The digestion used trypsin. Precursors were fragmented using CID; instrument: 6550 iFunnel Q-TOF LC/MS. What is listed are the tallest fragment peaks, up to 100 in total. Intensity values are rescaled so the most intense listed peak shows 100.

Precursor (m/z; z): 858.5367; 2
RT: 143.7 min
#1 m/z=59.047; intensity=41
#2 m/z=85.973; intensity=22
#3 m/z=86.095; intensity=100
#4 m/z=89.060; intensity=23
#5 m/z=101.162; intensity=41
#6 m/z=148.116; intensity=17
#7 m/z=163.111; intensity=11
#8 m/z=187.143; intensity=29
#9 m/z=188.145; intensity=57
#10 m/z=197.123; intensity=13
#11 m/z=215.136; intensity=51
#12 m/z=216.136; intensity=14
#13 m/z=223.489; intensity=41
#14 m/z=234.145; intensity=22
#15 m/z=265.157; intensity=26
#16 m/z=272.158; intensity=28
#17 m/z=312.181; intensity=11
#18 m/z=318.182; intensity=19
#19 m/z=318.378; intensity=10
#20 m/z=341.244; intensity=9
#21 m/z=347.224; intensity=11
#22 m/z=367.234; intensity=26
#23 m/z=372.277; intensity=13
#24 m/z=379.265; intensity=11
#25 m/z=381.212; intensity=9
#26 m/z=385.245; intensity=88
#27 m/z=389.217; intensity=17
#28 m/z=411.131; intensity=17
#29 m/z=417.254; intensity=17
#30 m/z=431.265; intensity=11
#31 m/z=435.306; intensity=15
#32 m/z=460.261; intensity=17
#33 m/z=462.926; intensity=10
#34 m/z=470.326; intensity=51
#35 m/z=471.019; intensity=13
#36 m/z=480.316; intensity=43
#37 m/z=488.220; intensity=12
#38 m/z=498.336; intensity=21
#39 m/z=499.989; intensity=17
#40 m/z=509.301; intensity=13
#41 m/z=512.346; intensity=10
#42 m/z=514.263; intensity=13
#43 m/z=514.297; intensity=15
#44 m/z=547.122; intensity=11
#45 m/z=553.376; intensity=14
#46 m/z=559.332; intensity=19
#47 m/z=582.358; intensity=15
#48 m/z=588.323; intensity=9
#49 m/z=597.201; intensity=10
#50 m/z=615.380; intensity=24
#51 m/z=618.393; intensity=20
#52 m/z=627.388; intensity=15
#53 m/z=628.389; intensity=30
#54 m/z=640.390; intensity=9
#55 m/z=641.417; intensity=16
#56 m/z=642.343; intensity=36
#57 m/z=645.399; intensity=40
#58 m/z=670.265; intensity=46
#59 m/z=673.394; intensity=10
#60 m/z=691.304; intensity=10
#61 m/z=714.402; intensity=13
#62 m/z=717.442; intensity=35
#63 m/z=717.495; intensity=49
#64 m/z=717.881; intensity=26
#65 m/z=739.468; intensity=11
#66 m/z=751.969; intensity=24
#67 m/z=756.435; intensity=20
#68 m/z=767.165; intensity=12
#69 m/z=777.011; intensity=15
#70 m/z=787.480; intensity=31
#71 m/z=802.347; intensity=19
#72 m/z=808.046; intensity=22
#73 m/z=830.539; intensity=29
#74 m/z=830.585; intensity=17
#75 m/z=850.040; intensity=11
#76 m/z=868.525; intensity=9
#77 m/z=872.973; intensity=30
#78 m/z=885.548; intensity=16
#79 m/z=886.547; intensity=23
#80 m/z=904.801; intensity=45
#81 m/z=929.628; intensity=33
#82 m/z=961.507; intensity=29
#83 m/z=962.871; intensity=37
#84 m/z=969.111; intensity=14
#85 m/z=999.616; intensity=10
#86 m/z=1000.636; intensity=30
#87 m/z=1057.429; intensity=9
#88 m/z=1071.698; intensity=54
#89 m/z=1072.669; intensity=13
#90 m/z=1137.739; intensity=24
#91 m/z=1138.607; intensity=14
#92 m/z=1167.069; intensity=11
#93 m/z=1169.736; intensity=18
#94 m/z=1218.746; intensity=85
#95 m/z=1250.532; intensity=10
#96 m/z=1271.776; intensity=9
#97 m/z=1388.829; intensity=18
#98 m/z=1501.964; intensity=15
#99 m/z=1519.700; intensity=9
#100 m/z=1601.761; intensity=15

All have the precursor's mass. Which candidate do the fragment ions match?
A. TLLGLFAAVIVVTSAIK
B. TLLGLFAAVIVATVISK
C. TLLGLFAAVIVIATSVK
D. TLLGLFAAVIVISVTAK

Chosen: B (TLLGLFAAVIVATVISK).

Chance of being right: 99%
Ion assignments: 234.15 [y2] | 347.22 [y3] | 618.39 [y6] | 717.44 [y7] | 830.54 [y8] | 1000.64 [y10] | 1071.70 [y11] | 1218.75 [y12] | 1388.83 [y14] | 1501.96 [y15] | 215.14 [b2] | 385.25 [b4] | 498.34 [b5] | 645.40 [b6] | 787.48 [b8] | 886.55 [b9] | 999.62 [b10] | 1169.74 [b12] | 216.14 [y2-H2O] | 367.23 [b4-H2O] | 480.32 [b5-H2O] | 627.39 [b6-H2O] | 868.53 [b9-H2O] | 187.14 [a2] | 850.04 [precursor-NH3²⁺] | 318.18 [internal GLF] | 389.22 [internal GLFA] | 431.27 [internal LGLF] | 86.10 [Imm-L/I]